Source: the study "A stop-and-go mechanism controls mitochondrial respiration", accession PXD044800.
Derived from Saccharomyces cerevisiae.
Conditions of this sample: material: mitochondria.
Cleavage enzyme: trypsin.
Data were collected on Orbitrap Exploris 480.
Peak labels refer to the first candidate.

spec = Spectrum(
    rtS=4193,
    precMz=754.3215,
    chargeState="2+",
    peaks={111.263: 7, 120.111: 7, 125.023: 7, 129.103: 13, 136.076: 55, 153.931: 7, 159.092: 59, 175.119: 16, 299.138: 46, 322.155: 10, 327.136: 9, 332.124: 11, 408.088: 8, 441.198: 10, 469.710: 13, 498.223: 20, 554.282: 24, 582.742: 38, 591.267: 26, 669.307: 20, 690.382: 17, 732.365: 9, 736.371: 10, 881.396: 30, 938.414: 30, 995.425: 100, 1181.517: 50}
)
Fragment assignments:
| m/z | ion |
|---|---|
| 175.119 | y1 +R |
| 554.282 | y4 +NHQ |
| 669.307 | y5 +D |
| 881.396 | y7 +PD |
| 441.198 | y7^2 |
| 938.414 | y8 +G |
| 469.710 | y8^2 |
| 995.425 | y9 +G |
| 498.223 | y9^2 |
| 1181.517 | y10 +W |
| 591.267 | y10^2 |
| 327.136 | b2 +YY |
| 582.742 | y10-17^2 |
| 299.138 | a2 |
| 136.076 | imm Y |
| 159.092 | imm W |
Best match: YYWGGPDDNHQR
Confidence: 0.99
Runners-up: none
Calculated monoisotopic mass: 1506.6276 Da | Error: +0.5 ppm | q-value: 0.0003 | From protein: Mitochondrial escape protein 2 (YME2, P32843) | Protein positions: 346-357 | Species: Saccharomyces cerevisiae